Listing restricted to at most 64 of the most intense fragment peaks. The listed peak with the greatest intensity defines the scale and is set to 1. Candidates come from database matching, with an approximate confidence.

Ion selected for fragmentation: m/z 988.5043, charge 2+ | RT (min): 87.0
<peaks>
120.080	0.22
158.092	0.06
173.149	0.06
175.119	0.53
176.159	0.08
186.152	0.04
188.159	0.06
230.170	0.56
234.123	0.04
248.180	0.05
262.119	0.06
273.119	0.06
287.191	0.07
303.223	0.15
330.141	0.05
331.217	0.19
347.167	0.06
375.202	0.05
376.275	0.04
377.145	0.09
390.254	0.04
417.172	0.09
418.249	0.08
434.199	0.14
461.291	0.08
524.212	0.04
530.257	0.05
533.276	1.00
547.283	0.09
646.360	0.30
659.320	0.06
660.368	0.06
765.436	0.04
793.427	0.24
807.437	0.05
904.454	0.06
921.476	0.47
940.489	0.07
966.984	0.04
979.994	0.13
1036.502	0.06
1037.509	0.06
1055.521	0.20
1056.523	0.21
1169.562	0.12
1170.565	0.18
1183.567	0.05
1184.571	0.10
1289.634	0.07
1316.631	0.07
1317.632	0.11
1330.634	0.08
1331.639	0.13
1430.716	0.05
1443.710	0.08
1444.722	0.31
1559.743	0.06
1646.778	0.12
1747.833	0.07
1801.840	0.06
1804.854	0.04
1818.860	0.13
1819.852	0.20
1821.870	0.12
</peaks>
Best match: (+229.16)-TSDIFFDNFIISGDR
How sure: confident
Molecular formula: C87[13C]4H135N20[15N]O28 | Calculated monoisotopic mass: 1974.9890 Da | Mass error: +2.6 ppm | Matched intensity: 73% | Bond coverage: 13 of 14 | Protein: Calnexin (Canx, P35564) | Protein positions: 431-445 | Taxon: Mus musculus | Precursor neutral mass: 1974.994 Da | Termini: one end was not made by the enzyme
Ion assignments: [(120.080, "imm F"), (158.092, "y1-17"), (175.119, "y1"), (230.170, "whole tag"), (234.123, "int(NF-28)"), (262.119, "int(NF)"), (273.119, "y2-17"), (303.223, "a1"), (330.141, "y3-17"), (331.217, "b1"), (347.167, "y3"), (375.202, "int(NFI)"), (377.145, "int(FDN)"), (390.254, "a2"), (417.172, "y4-17"), (418.249, "b2"), (434.199, "y4"), (524.212, "int(FFDN)"), (530.257, "y5-17"), (533.276, "b3"), (547.283, "y5"), (646.360, "b4"), (660.368, "y6"), (765.436, "a5"), (793.427, "b5"), (807.437, "y7"), (904.454, "y8-17"), (921.476, "y8"), (940.489, "b6"), (979.994, "parent-17^2+"), (1036.502, "y9"), (1037.509, "b7-18"), (1055.521, "b7"), (1056.523, "b7 isotope"), (1169.562, "b8"), (1183.567, "y10"), (1316.631, "b9"), (1317.632, "b9 isotope"), (1330.634, "y11"), (1443.710, "y12")]

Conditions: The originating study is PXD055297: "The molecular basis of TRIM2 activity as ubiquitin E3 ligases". Species listed for the study: Homo sapiens and Mus musculus. Recorded for this sample: method: TMT isobaric labelling, high pH reversed-phase fractionation, nanoLC-MS/MS DDA; fraction: fraction 3. Digestion was done with trypsin. The experiment used HCD for fragmentation.